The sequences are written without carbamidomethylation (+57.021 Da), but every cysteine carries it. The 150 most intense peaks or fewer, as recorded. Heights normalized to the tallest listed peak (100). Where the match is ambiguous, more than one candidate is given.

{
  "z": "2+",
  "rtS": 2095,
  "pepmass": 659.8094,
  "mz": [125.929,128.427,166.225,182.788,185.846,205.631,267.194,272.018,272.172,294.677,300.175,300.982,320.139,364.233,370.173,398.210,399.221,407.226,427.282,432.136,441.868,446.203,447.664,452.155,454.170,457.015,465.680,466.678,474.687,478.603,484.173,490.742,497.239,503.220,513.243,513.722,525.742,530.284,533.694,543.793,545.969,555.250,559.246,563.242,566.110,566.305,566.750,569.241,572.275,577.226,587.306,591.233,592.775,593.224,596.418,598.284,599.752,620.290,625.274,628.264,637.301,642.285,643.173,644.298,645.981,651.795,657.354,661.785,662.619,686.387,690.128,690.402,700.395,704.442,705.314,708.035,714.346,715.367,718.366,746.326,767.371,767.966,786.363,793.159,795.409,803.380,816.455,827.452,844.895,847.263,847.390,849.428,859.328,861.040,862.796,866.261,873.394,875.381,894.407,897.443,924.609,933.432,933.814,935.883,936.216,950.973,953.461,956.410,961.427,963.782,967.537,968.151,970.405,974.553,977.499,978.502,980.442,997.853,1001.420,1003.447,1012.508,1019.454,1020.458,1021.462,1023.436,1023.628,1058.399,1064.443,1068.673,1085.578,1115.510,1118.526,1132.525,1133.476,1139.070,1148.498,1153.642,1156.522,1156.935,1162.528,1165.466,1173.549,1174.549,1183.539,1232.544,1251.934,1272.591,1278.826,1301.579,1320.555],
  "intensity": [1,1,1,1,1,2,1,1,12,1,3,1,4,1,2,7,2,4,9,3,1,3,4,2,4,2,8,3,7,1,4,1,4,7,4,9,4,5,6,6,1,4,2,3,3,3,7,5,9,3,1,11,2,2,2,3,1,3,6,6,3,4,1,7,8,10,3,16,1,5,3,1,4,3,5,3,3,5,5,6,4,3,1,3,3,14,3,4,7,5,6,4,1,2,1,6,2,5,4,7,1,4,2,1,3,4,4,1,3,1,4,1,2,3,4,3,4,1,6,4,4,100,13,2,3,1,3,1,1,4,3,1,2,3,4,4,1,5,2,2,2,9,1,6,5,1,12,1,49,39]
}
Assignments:
272.172 → a2
300.175 → b2
454.170 → y3
591.233 → y4
786.363 → y6-NH3
803.380 → y6
1012.508 → b8
1019.454 → y8
1020.458 → y8 13C
1021.462 → y8 13C2
1115.510 → y9-NH3
1132.525 → y9
Matches:
- WISEVLHFCQ	firm
Mods: only the fixed ones
Molecular formula: C61H87N15O16S
Calculated monoisotopic mass: 1317.6176 Da
Precursor error: -10.1 ppm
Intensity explained: 23%
Backbone bonds with an ion: 6 of 9
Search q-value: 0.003
Precursor neutral mass: 1317.604 Da
Peptide ends: one end was not made by the enzyme

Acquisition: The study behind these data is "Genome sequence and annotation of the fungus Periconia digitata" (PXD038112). The analysed material came from Periconia digitata. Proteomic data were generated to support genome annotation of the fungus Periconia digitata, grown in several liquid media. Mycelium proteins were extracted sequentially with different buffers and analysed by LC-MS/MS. Conditions of this sample: strain: Y3 (CNCM I-4278); material: mycelium. Cleaved with trypsin. The experiment used timsTOF Pro as its mass spectrometer.